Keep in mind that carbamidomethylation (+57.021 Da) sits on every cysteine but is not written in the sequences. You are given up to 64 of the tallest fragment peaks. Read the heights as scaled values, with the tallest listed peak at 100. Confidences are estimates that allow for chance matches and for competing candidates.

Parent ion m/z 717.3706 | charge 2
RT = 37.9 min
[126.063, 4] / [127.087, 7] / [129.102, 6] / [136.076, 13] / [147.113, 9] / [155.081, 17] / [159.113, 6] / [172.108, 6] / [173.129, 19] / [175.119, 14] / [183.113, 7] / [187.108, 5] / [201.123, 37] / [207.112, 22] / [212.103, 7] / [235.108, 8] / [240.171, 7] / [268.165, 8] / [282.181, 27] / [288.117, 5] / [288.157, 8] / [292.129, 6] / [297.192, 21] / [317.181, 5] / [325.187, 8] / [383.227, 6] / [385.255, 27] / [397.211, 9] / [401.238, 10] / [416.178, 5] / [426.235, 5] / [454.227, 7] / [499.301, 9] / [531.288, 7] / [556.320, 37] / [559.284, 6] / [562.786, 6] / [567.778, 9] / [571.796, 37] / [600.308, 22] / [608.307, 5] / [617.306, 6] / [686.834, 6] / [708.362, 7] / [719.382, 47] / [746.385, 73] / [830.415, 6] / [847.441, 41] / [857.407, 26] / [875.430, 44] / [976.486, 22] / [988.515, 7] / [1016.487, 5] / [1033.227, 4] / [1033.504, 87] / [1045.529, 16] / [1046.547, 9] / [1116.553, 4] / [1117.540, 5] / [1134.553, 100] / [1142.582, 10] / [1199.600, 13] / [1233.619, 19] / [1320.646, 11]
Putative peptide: LSVTGEQYGNPIR
Conf.: near certain, 99%
Modified residues: none
Formula: C62H100N18O21
Monoisotopic mass: 1432.7310 Da
Backbone bonds with an ion: 11 of 12
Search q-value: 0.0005
Source protein: Stromal cell-derived factor 2-like 1 (Sdf2l1, D4A9Y0)
Observed mass: 1432.727 Da
Fragment ions:
- 175.119: y(1)
- 385.255: y(3)
- 499.301: y(4)
- 556.320: y(5)
- 719.382: y(6)
- 847.441: y(7)
- 976.486: y(8)
- 1033.504: y(9)
- 1134.553: y(10)
- 567.778: y(10)(2+)
- 1233.619: y(11)
- 1320.646: y(12)
- 201.123: b(2)
- 401.238: b(4)
- 830.415: y(7)-NH3
- 608.307: y(11)-H2O(2+)
- 183.113: b(2)-H2O
- 282.181: b(3)-H2O
- 383.227: b(4)-H2O
- 173.129: a(2)
- 708.362: p-H2O(2+)
- 159.113: internal SV-CO
- 187.108: internal SV
- 212.103: internal NP
- 288.117: internal TGE
- 288.157: internal SVT
- 292.129: internal QY
- 325.187: internal NPI
- 416.178: internal TGEQ
- 136.076: immonium Y

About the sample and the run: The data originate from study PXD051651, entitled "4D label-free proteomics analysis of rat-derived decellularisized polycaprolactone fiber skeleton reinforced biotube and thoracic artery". The sample derives from Rattus norvegicus. Experimental condition: material: decellularized polycaprolactone fiber reinforced biotube. The digestion used trypsin. Data were collected with HCD fragmentation on Orbitrap Fusion.